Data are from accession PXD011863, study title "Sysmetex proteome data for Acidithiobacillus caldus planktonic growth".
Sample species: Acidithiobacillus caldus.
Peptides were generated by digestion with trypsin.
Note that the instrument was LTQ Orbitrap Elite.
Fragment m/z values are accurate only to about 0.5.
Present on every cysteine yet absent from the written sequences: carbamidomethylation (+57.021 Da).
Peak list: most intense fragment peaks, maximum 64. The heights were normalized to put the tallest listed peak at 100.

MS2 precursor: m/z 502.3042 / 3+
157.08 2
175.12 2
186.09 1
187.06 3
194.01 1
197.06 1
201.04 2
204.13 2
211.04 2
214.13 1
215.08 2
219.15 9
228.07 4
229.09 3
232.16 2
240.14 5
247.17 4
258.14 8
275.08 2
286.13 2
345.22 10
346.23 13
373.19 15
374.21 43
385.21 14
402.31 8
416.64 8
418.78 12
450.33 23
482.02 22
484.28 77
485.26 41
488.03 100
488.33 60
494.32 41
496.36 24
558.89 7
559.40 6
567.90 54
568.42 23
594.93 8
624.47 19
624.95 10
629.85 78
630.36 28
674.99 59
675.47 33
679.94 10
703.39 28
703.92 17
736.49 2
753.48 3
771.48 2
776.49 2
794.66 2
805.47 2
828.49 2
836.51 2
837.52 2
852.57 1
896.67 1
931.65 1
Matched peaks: y13 2+ = 674.99, y11 2+ = 567.90, y13 3+ = 450.33, y12 2+ = 624.47, b7 2+ = 418.78, b13 2+ = 679.94, b2 = 258.14, b11 2+ = 594.93, y11-H2O 2+ = 558.89, b2-H2O = 240.14, y2-NH3 = 187.06
Suggested sequence: [+43.0058]-ITLHTARPGVVIGK
Certainty: medium
Competing matches: nothing close
Neutral mass: 1503.891 Da